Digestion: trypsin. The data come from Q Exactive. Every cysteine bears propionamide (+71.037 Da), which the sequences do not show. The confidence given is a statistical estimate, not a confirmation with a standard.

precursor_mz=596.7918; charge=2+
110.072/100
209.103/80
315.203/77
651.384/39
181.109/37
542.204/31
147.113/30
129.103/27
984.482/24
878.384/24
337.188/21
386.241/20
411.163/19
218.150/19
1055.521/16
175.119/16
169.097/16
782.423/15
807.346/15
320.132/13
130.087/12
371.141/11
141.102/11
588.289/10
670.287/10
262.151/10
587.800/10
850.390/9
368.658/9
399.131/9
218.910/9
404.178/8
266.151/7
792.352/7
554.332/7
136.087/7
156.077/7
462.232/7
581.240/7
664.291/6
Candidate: HASDMPPAAPAK - 0.99
Modified residues: none
Chemical formula: C51H81N15O16S
Mass error: -1.3 ppm
Backbone bonds with an ion: 10 of 11
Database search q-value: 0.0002
Interpreted peaks:
immonium H	110.072
y1-H2O+	129.103
y1-NH3+	130.087
int. PA-CO	141.102
y1+	147.113
int. PA	169.097
a2+	181.109
b2+	209.103
y2+	218.150
int. PPA	266.151
y3+	315.203
b6++	320.132
int. PPAA	337.188
b7++	368.658
y4+	386.241
b8++	404.178
b4+	411.163
b5+	542.204
y6+	554.332
y7+	651.384
y8+	782.423
b8+	807.346
a9+	850.390
b9+	878.384
y10+	984.482
y11+	1055.521